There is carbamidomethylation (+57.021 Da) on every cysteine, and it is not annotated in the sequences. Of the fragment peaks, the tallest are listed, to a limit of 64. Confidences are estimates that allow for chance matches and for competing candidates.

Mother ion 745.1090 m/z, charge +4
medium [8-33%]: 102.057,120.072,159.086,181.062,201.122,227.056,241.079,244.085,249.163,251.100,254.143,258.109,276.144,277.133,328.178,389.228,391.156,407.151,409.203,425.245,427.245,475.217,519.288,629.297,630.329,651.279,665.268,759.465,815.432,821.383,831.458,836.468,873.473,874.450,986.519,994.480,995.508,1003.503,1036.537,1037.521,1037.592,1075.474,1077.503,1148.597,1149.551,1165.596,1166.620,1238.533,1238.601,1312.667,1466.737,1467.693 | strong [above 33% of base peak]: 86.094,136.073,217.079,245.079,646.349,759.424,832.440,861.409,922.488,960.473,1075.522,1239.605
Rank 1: DESYRPIVDYIDAQFENYLQEELK - 0.90
Modifications: none | Theoretical neutral mass: 2976.4029 Da | Share of listed intensity explained: 39% | Protein match: Septin-8 (SEPTIN8, Q92599) | Location: 114-137 | Organism: Homo sapiens | Residues the ladder does not order: D1-E2, S3-R5, P6-I7, I11-Q14, Q20-K24
Ions assigned: L/I immonium (86.094), E immonium (102.057), a2 (217.079), b2 (245.079), int PIVD (425.245), y5 (646.349), b5 (651.279), y6 (759.424), b7 (861.409), y7 (922.488), b8 (960.473), y8 (1036.537), b9 (1075.522), y9 (1165.596), b10 (1238.601), y10 (1312.667)

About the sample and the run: Species of origin: Homo sapiens. Sample conditions: material: induced pluripotent stem cells; strain: 32R1-P32. Digestion: trypsin. Spectra were acquired on TripleTOF 5600.